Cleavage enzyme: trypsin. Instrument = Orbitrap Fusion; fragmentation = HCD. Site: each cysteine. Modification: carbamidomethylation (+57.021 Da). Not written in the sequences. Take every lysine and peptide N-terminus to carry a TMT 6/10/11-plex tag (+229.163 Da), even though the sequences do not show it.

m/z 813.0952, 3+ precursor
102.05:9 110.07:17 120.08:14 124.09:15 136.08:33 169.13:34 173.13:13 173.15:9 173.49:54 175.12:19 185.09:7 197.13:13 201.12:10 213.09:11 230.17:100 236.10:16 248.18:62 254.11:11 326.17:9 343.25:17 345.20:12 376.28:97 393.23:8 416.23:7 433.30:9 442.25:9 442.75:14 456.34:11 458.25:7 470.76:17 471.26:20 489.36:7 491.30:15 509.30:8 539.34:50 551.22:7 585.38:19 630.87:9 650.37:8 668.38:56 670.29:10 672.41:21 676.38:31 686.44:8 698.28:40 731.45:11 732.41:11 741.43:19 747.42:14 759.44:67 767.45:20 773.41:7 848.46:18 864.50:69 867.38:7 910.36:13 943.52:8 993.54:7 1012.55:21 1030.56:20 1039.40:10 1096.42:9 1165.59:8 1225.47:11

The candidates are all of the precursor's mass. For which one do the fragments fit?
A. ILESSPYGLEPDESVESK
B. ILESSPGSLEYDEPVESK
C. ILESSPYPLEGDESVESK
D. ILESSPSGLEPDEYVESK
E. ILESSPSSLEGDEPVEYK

E fits best. b and y ions that find a matching peak: 6 for A, 6 for B, 6 for C, 7 for D and 14 for E.

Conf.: firm
Fragment matches: 376.28 y1; 539.34 y2; 668.38 y3; 767.45 y4; 864.50 y5; 993.54 y6; 1165.59 y8; 343.25 b1; 456.34 b2; 585.38 b3; 672.41 b4; 759.44 b5; 943.52 b7; 1030.56 b8; 650.37 y3-H2O; 741.43 b5-H2O; 1012.55 b8-H2O; 731.45 a5; 169.13 int PV-CO; 173.13 int SL-CO; 185.09 int SP; 197.13 int PV; 201.12 int SL; 326.17 int EPV; 102.05 Imm-E; 136.08 Imm-Y; 230.17 tag ion